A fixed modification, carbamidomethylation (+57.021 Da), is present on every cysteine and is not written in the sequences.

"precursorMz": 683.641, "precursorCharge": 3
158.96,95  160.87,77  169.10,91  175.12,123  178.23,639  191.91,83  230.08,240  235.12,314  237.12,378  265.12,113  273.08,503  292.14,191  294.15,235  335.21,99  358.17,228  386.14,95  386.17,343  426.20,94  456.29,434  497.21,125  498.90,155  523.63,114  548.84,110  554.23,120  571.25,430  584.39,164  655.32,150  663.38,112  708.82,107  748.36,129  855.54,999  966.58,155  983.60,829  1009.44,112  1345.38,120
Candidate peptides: no peptide assigned
Precursor neutral mass: 2047.901 Da

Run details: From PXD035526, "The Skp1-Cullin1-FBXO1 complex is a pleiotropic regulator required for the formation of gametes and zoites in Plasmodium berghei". Sample: Plasmodium berghei anka. Experimental condition: strain: ANKA; extract: anti-HA co-immunoprecipitation. Expect fragment mass errors of up to 0.5 m/z.